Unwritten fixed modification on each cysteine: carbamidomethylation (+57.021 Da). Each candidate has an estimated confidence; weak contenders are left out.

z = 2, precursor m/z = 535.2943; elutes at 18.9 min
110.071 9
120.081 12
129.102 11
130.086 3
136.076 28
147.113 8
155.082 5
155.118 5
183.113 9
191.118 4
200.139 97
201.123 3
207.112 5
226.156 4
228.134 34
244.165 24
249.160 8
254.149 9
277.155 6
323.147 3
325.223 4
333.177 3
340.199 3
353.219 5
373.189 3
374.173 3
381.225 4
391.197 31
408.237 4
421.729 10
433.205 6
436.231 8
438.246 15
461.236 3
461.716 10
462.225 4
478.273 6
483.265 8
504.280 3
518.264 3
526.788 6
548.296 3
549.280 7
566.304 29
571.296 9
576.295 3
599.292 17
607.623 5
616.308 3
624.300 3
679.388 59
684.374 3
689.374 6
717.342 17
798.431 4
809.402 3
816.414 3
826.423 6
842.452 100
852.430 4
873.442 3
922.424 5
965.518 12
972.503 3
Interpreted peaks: 147.113 y1 +K, 244.165 y2 +P, 381.225 y3 +H, 438.246 y4 +G, 566.304 y5 +Q, 679.388 y6 +L, 340.199 y6^2, 842.452 y7 +Y, 421.729 y7^2, 478.273 y8^2 +L, 228.134 b2 +NL, 391.197 b3 +Y, 504.280 b4 +L, 826.423 b7 +QGH, 129.102 y1-H2O, 130.086 y1-NH3, 226.156 y2-H2O, 549.280 y5-NH3, 373.189 b3-H2O, 374.173 b3-NH3, 200.139 a2, 798.431 a7, 249.160 int. LY-CO, 277.155 int. LY, 323.147 int. QGH, 436.231 int. LQGH, 110.071 Imm-H, 136.076 Imm-Y
ID: NLYLQGHPK
Assignment confidence: 0.99
Chemical formula: C49H76N14O13
Calculated mass: 1068.5716 Da
Intensity explained: 72%
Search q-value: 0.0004
Neutral mass: 1068.574 Da
Cleavage: one end was not made by the enzyme
Order not shown by the fragments: none

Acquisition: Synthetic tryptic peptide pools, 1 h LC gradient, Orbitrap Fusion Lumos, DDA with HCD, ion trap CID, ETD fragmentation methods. Recorded for this sample: run type: standard; material: synthetic tryptic peptide pool. The method of fragmentation was HCD. No biological sample was used; the peptides were synthesised.